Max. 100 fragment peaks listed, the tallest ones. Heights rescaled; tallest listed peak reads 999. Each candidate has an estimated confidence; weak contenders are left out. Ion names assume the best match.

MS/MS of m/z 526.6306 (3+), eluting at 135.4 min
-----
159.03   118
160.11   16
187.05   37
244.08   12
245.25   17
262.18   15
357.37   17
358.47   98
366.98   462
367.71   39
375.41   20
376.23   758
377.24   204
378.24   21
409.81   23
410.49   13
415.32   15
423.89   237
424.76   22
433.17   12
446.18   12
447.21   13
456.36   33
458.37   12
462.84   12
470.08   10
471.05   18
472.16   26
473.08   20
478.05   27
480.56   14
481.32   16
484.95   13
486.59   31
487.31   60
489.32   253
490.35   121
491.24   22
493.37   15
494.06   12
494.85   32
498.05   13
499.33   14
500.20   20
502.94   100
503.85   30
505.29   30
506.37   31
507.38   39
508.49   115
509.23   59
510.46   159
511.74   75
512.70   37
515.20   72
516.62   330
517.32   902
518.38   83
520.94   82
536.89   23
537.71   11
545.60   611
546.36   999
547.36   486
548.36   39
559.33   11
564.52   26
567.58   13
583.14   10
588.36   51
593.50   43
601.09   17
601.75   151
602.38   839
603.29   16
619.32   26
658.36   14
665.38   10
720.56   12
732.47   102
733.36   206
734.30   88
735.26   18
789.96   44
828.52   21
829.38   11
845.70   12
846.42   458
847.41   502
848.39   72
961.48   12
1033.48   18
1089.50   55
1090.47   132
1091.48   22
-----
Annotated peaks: Imm-W = 159.03 | y4^2 or b4^2 = 366.98 | y1 = 376.23 | y1 13C = 377.24 | b5^2 = 423.89 | y2 = 489.32 | b6^2 = 516.62 | prec-H2O^3 = 520.94 | b7^2 = 545.60 | y3 = 546.36 | y3 13C = 547.36 | b3 = 619.32 | y4 = 732.47 | b4 = 733.36 | b4 13C = 734.30 | b5 = 846.42 | b7 = 1089.50
Plausible peptides:
* (tmt)-EMENLWGIK(tmt) (0.99)
Mods: a TMT 6/10/11-plex tag on the N-terminus and a TMT 6/10/11-plex tag on K9
Calculated monoisotopic mass: 1576.8689 Da
Precursor error: +0.7 ppm
Share of listed intensity explained: 53%
Species: Homo sapiens

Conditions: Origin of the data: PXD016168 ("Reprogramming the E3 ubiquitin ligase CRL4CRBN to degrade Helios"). The sample material stems from Homo sapiens. Sample conditions: run type: fraction series; strain: Jurkat; material: cells; health: T-cell acute lymphoblastic leukemia cell line; time: 4 hours; tmt channels: vehicle (DMSO) x3, ALV1 1 µM, ALV2 1 µM; fraction: 3. The proteins were cleaved with trypsin. MS/MS on Orbitrap Fusion Lumos, fragmentation by CID. Low-resolution MS/MS; allow 0.5 m/z on fragment masses.